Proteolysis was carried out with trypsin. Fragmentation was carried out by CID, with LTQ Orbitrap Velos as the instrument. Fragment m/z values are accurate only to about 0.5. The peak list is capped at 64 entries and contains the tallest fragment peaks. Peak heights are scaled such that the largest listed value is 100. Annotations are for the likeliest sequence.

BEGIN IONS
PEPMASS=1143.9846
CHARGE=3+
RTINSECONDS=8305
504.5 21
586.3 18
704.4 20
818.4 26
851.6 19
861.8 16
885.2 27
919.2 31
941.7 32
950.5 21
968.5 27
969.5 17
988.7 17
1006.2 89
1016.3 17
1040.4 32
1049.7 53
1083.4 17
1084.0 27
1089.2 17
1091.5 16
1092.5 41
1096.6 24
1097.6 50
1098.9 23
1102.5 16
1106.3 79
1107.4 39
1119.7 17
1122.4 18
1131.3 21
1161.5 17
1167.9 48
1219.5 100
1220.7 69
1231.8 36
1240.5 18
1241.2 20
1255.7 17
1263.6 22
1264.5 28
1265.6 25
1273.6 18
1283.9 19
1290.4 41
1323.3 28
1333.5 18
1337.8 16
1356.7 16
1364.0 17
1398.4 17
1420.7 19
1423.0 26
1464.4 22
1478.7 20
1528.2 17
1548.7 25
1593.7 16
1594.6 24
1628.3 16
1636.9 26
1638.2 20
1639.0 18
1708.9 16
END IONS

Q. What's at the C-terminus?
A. K, that is, lysine.

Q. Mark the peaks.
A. b3 = 586.3 | y4 = 704.4 | y5 = 851.6 | b12 2+ = 941.7 | y6 = 950.5 | b13 2+ = 1006.2 | b14-H2O 2+ = 1040.4 | b14 2+ = 1049.7 | b7 = 1096.6 | b15 2+ = 1106.3 | y8 = 1122.4 | y17 2+ = 1167.9 | y9 = 1219.5 | y9 iso1 = 1220.7 | b18 2+ = 1240.5 | y18 2+ = 1241.2 | b19 2+ = 1290.4 | b20 2+ = 1364.0 | y21 2+ = 1423.0 | b23 2+ = 1528.2 | y12 = 1548.7

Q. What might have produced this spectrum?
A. [TMT6plex]-NLESLYFSNNK[TMT6plex]LESLPTAVFSLQK[TMT6plex]
Match probability: 99%